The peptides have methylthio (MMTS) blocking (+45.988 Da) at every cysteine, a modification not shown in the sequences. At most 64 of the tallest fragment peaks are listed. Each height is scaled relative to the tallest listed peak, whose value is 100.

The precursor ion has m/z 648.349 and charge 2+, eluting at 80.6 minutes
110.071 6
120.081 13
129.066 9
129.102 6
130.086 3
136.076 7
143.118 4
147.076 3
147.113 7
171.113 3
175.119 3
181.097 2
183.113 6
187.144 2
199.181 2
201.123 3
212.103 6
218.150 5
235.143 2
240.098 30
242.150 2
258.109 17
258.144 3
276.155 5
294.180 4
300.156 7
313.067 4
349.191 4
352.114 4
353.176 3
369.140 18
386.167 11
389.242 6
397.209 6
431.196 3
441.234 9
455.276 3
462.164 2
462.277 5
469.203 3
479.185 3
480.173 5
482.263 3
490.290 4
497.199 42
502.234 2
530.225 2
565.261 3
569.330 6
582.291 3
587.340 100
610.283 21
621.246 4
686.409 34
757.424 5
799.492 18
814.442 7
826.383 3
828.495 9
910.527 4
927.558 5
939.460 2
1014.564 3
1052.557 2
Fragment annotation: {"147.113": "y1 +K", "276.155": "y2 +E", "389.242": "y3 +L", "490.290": "y4 +T", "587.340": "y5 +P", "686.409": "y6 +V", "799.492": "y7 +L", "927.558": "y8 +Q", "240.098": "b2 +[Gln->pyro-Glu]-QQ", "369.140": "b3 +E", "497.199": "b4 +Q", "610.283": "b5 +L", "129.102": "y1-H2O", "130.086": "y1-NH3", "258.144": "y2-H2O", "569.330": "y5-H2O", "910.527": "y8-NH3", "455.276": "y8-H2O++", "352.114": "b3-NH3", "479.185": "b4-H2O", "480.173": "b4-NH3", "212.103": "a2", "469.203": "a4", "582.291": "a5", "242.150": "int QL", "258.109": "int QE", "386.167": "int QEQ", "441.234": "int PTLE"}
Shortlist:
- [Gln->pyro-Glu]-QQEQLVPTLEK (confident)
Modifications: cyclisation to pyroglutamate on the N-terminus
Calculated monoisotopic mass: 1294.6769 Da
Explained intensity: 71%
Backbone bonds with an ion: 9 of 10
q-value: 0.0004
Neutral mass: 1294.683 Da
Residues the ladder does not order: Q1-Q2

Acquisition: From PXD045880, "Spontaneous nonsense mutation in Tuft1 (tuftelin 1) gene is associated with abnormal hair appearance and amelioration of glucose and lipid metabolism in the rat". The biological material was derived from Rattus norvegicus. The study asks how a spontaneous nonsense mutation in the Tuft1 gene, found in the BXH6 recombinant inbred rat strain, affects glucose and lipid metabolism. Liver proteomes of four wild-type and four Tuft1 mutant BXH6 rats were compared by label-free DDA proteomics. Recorded for this sample: strain: BXH6 recombinant inbred; material: liver; genotype: wild type. Protease: trypsin. Tandem mass spectra were obtained on Orbitrap Exploris 480 by means of HCD fragmentation.